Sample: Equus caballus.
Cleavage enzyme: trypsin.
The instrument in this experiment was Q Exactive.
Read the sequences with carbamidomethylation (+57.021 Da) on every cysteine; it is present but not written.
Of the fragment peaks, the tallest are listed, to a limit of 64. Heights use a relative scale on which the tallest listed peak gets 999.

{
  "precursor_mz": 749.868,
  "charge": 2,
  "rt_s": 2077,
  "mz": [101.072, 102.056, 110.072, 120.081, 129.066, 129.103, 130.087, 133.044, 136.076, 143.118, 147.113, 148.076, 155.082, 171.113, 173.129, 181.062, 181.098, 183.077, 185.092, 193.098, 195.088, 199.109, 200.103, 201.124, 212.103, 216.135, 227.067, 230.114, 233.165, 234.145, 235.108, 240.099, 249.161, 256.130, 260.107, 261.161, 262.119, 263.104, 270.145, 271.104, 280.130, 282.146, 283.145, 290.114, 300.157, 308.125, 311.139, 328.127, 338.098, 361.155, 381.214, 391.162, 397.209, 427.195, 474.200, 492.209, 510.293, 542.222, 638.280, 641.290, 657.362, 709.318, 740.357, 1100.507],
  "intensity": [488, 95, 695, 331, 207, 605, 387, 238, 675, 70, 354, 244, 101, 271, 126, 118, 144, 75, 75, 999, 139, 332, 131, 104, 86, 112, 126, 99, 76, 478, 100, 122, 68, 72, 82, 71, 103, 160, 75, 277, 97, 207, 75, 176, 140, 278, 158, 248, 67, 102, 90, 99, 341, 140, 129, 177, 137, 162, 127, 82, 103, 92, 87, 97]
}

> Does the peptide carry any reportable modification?
None to report.

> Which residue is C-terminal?
That is aspartate (D).

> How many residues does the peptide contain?
14 amino acid residues.

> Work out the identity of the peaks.
271.104,y2 +HD
328.127,y3 +G
427.195,y4 +V
542.222,y5 +D
641.290,y6 +V
740.357,y7 +V
1100.507,y10 +TCV
199.109,b2 +TP
300.157,b3 +T
181.098,b2-H2O
282.146,b3-H2O
381.214,b4-H2O
171.113,a2
361.155,int. VTC
110.072,Imm-H
133.044,Imm-C(cam)

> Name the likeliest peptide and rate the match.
{"TPTVTCVVVDVGHD": "high, 99%"}

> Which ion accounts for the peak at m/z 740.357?
The annotation at m/z 740.357 is y7, which stands for the last 7 residues (VVDVGHD), charge 1+.

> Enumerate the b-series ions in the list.
b2 and b3.